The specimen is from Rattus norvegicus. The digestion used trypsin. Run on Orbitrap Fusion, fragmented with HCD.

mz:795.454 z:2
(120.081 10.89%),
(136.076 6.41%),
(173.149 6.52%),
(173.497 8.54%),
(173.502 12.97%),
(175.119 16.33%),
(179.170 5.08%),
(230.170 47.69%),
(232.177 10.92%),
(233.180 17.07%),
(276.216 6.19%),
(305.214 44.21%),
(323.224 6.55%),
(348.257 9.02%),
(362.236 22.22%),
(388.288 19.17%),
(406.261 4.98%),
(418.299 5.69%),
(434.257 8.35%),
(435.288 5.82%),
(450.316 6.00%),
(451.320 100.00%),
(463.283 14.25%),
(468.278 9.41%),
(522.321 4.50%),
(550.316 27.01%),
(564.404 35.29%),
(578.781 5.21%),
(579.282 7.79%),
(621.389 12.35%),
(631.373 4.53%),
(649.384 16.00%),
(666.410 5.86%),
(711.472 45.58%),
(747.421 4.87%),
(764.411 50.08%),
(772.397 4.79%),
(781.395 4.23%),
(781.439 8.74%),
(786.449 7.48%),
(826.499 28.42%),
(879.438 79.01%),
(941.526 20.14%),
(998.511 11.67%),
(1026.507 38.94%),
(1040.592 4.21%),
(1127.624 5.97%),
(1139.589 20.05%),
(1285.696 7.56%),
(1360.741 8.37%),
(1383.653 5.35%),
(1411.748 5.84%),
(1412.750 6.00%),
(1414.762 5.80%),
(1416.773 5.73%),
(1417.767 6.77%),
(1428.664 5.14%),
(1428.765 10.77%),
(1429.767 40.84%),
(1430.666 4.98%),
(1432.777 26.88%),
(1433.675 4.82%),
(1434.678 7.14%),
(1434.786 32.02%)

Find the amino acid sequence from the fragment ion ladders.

Precursor neutral mass is 1588.893 Da (m/z 795.454, charge state 2+).

The y series goes from the C-terminus, and its starting value is water plus a proton (19.018):
y1 451.320: +432.302 = K(+304.21)
y2 564.404: +113.084 = L/I
y3 711.472: +147.068 = F
y4 826.499: +115.027 = D
y5 941.526: +115.027 = D
y6 1040.592: +99.066 = V
y7 1127.624: +87.032 = S
How far from the last y ion to MH+? 462.28 = a gap (could be A + S, or G + T, after taking off the terminal +304.21, in either order)

The b ions, taken from the N-terminus, build up from a proton (1.007):
b1 362.236: +361.229 = G with the terminal +304.21
b2 463.283: +101.047 = T
b3 550.316: +87.033 = S
b4 649.384: +99.068 = V
b5 764.411: +115.027 = D
b6 879.438: +115.027 = D
b7 1026.507: +147.069 = F
b8 1139.589: +113.082 = L/I
What is left from the last b ion to MH+ less water: 432.30 = K(+304.21)

The peptide [TMTpro]-GTSVDDFLK[TMTpro] is the match, with a theoretical mass of 1588.896 Da. Note that the steps do not separate L from I.

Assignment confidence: secure, 99%
Fragment matches: 120.08 is immonium F; 305.21 is tag ion; 362.24 is b1; 435.29 is a2; 451.32 is y1; 463.28 is b2; 522.32 is a3; 550.32 is b3; 564.40 is y2; 621.39 is a4; 631.37 is b4-H2O; 649.38 is b4; 711.47 is y3; 764.41 is b5; 786.45 is p-H2O++; 826.50 is y4; 879.44 is b6; 941.53 is y5; 998.51 is a7; 1026.51 is b7; 1040.59 is y6; 1127.62 is y7; 1139.59 is b8